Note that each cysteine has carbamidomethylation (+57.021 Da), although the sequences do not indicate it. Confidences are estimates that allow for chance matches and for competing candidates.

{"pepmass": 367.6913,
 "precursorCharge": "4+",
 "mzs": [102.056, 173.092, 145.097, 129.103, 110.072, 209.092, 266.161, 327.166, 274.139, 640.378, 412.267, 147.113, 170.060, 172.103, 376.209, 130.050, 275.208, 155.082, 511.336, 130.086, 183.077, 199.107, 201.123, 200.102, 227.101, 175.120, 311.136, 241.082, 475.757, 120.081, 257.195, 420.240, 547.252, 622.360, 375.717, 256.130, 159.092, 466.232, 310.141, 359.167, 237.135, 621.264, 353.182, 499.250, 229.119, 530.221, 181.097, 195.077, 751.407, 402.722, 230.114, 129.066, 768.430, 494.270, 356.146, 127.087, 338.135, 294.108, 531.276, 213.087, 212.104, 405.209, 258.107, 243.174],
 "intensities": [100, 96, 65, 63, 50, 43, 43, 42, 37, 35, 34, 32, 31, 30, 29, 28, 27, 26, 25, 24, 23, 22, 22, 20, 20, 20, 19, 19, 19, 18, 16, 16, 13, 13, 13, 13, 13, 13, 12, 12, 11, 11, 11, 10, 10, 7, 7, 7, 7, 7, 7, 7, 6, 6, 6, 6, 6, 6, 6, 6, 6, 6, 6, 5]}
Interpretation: TATPEQ[Deamidated]AQEVHKK (confidence 95%)
Modifications: deamidation on Q6
Mass error: -0.3 ppm
Backbone bonds with an ion: 9 of 12
From protein: Triosephosphate isomerase (tpi1, B0BM40)
Taxon: Xenopus tropicalis
Precursor neutral mass: 1466.736 Da
Order taken from the database: T1-A2, P4-Q6
Peak assignments: 147.113 y1 +K | 275.208 y2 +K | 412.267 y3 +H | 511.336 y4 +V | 640.378 y5 +E | 768.430 y6 +Q | 420.240 y7 2+ +A | 173.092 b2 +TA | 274.139 b3 +T | 129.103 y1-H2O | 130.086 y1-NH3 | 257.195 y2-H2O | 751.407 y6-NH3 | 375.717 y6-H2O 2+ | 376.209 y6-NH3 2+ | 475.757 y8-H2O 2+ | 155.082 b2-H2O | 256.130 b3-H2O | 353.182 b4-H2O | 145.097 a2 | 181.097 internal-TP-H2O | 199.107 internal-TP | 200.102 internal-AQ | 201.123 internal-EV-CO | 209.092 internal-PE-H2O | 227.101 internal-PE | 229.119 internal-EV | 230.114 internal-QE-CO | 237.135 internal-VH | 258.107 internal-QE | 266.161 internal-HK | 338.135 internal-PEQ[Deamidated]-H2O | 356.146 internal-PEQ[Deamidated] | 494.270 internal-EVHK | 102.056 imm. E | 110.072 imm. H

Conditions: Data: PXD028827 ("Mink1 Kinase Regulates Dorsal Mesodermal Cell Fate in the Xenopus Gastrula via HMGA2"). Sample source (organism): Xenopus tropicalis. Recorded for this sample: material: whole embryo lysate, soluble fraction; genotype: mink1 crispant; treatment: Cas9 with mink1 sgRNA injection; time: stage 12. Instrument used: LTQ Orbitrap Elite.